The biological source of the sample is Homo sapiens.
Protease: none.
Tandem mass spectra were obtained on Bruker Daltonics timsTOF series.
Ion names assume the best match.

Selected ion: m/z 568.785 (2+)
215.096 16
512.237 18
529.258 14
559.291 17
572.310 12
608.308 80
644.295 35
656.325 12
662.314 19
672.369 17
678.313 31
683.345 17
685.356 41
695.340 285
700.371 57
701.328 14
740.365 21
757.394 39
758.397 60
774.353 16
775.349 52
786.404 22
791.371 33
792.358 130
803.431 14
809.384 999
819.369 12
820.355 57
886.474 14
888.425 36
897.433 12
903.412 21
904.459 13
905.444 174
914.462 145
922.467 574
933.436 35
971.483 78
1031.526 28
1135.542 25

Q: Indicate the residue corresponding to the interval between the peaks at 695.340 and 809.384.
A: It works out to 114.044, which fits asparagine (N) (residue mass 114.043).

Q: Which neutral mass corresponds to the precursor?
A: Applying (m/z − 1.00728) × 2 yields 1135.555 Da.

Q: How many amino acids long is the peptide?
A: Peptide length = 10 residues.

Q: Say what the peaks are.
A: 529.258 b5, 608.308 y5, 678.313 y6-NH3, 685.356 b6, 695.340 y6, 786.404 b7, 791.371 y7-H2O, 792.358 y7-NH3, 809.384 y7, 886.474 a8, 897.433 b8-NH3, 904.459 y8-H2O, 905.444 y8-NH3, 914.462 b8, 922.467 y8, 971.483 b9

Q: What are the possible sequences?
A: DVINSRTQGF
Confidence: 99%
Other possibilities: none found

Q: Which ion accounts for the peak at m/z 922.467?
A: Peak m/z 922.467 -> y8: the last 8 residues (INSRTQGF), charge 1+.

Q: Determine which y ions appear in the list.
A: y5, y6, y7 and y8.

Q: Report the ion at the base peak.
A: m/z 809.384 is labelled y7, which refers to the last 7 residues (NSRTQGF), charge 1+.

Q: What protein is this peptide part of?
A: RuvB-like 2 (RUVBL2, Q9Y230), residues 248 to 257.